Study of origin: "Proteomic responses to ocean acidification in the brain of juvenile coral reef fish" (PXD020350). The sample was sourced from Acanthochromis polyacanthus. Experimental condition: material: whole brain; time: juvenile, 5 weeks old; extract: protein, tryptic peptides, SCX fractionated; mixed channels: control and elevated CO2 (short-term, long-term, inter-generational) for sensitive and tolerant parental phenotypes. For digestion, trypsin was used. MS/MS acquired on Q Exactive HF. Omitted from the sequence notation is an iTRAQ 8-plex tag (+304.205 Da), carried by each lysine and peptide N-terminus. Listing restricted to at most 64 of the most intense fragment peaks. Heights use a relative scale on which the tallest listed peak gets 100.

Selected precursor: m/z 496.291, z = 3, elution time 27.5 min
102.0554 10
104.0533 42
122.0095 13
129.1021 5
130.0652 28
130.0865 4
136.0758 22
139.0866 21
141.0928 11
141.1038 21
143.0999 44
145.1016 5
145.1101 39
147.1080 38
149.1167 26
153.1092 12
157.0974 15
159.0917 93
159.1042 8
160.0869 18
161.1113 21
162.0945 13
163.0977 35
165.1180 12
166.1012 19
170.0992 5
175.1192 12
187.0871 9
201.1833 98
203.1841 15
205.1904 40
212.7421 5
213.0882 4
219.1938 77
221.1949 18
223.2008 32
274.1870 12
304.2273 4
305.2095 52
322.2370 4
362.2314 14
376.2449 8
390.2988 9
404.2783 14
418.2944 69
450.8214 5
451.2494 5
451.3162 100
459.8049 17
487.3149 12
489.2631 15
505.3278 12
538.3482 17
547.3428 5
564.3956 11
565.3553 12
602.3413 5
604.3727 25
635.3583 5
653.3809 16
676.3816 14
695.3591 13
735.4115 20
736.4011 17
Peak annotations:
  104.0533 imm(M)
  159.0917 imm(W)
  305.2095 tag ion
  390.2988 a1
  418.2944 b1
  451.3162 y1
  538.3482 y2
  604.3727 b2
  635.3583 y3-H2O
  735.4115 b3
Peptide candidates:
- IWMVDSK (firm)
Modifications: only the fixed ones | Monoisotopic mass: 1485.8475 Da | Share of listed intensity explained: 31% | Observed mass: 1485.851 Da